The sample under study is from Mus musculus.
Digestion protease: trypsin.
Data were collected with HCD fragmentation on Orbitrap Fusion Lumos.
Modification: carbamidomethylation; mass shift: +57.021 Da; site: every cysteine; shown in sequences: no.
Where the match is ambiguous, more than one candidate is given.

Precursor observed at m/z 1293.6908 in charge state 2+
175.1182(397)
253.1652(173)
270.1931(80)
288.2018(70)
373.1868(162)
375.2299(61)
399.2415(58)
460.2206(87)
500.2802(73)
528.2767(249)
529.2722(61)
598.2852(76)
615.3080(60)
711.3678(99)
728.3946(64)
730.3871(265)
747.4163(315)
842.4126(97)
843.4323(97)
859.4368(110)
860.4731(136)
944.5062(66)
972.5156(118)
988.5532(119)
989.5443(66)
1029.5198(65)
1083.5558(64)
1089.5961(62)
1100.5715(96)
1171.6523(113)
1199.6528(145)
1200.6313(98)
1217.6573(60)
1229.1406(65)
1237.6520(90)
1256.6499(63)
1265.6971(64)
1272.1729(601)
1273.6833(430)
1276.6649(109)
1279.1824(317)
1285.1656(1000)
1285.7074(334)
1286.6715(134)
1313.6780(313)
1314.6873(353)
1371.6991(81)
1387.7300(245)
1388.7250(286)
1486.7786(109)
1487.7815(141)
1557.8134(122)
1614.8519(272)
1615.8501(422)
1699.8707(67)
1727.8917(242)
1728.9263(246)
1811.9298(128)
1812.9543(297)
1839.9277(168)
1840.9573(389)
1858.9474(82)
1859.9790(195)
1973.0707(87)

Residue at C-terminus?
Arginine, R.

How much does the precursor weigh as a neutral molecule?
Multiplying (m/z − 1.00728) by 2 gives a neutral mass of 2585.367 Da.

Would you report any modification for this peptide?
The answer is no.

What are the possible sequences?
#1 IREESLMLGAVNPSTGALPFQSLR (confidence 99%)

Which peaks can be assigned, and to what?
  175.1182 y1
  288.2018 y2
  375.2299 y3
  747.4163 y6
  988.5532 y9
  1089.5961 y10
  1273.6833 y12
  1387.7300 y13
  1486.7786 y14
  1557.8134 y15
  1614.8519 y16
  1858.9474 y18
  270.1931 b2
  399.2415 b3
  528.2767 b4
  615.3080 b5
  728.3946 b6
  859.4368 b7
  972.5156 b8
  1029.5198 b9
  1100.5715 b10
  1199.6528 b11
  1313.6780 b12
  1839.9277 b18
  730.3871 y6-17
  1256.6499 y12-17
  1840.9573 y18-18
  253.1652 b2-17
  598.2852 b5-17
  711.3678 b6-17
  842.4126 b7-17
  1083.5558 b10-17
  500.2802 a4
  1171.6523 a11
  1285.1656 prec-17(2+)
  373.1868 int(PFQ)
  460.2206 int(PFQS)
  1314.6873 b12+i
  1388.7250 y13+i
  1487.7815 y14+i
  1615.8501 y16+i

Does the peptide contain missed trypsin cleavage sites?
1 left uncut: after R2.

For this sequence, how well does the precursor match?
The m/z calculates to 1293.6891, so the error is +1.3 ppm.

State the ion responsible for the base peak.
That peak, m/z 1285.1656, is prec-17(2+): the whole peptide after loss of ammonia.